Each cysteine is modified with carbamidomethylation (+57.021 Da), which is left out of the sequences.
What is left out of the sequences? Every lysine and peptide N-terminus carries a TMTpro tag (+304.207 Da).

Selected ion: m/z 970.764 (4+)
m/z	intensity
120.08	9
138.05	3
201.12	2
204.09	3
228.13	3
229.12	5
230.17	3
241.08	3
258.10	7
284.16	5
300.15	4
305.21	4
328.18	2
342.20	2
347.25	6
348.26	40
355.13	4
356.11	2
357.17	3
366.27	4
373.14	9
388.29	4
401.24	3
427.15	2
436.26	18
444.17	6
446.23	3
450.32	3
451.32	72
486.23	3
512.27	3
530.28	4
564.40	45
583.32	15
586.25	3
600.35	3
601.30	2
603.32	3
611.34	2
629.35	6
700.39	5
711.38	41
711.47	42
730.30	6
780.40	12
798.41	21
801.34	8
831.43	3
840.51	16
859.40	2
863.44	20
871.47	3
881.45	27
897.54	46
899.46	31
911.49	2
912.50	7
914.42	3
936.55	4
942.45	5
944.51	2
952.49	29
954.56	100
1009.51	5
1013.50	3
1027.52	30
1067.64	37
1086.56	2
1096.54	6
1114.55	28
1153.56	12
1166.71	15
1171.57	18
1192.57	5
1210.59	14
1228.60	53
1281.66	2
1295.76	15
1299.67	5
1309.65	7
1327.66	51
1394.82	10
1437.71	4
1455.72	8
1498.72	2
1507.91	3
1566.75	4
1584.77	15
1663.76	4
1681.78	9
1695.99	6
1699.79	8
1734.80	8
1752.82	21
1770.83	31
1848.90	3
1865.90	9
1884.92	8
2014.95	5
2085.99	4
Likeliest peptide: MFQSTAGSGGVQEDALMAVSTLVEVLGGEFLK - 0.99
Elemental formula: C159[13C]14H281N37[15N]4O54S2; Intensity explained: 82%; Bonds covered: 28 of 31; From protein: Importin subunit beta-1 (Kpnb1, P52296); Location: 613-644; Precursor neutral mass: 3879.027 Da
What each peak is: 120.08 (imm F); 201.12 (int(VE-CO)); 228.13 (int(VQ)); 229.12 (int(VE)); 305.21 (tag ion); 342.20 (int(LVE)); 355.13 (int(QED-H2O)); 373.14 (int(QED)); 401.24 (int(VSTL)); 436.26 (b1); 444.17 (int(QEDA)); 451.32 (y1); 564.40 (y2); 583.32 (b2); 711.38 (b3); 711.47 (y3); 780.40 (b4-H2O); 798.41 (b4); 840.51 (y4); 871.47 (a5); 881.45 (b5-H2O); 897.54 (y5); 899.46 (b5); 936.55 (y6-H2O); 952.49 (b6-H2O); 954.56 (y6); 1009.51 (b7-H2O); 1027.52 (b7); 1067.64 (y7); 1086.56 (a8); 1096.54 (b8-H2O); 1114.55 (b8); 1153.56 (b9-H2O); 1166.71 (y8); 1171.57 (b9); 1210.59 (b10-H2O); 1228.60 (b10); 1295.76 (y9); 1299.67 (a11); 1309.65 (b11-H2O); 1327.66 (b11); 1394.82 (y10); 1437.71 (b12-H2O); 1455.72 (b12); 1507.91 (y11); 1566.75 (b13-H2O); 1584.77 (b13); 1681.78 (b14-H2O); 1695.99 (y13); 1699.79 (b14); 1752.82 (b15-H2O); 1770.83 (b15); 1865.90 (b16-H2O); 2014.95 (b17); 2085.99 (b18)

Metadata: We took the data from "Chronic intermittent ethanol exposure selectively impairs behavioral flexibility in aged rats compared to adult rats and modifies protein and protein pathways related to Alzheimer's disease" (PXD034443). The sample was taken from Rattus norvegicus. The protease used was trypsin. The spectra were recorded on Q Exactive HF.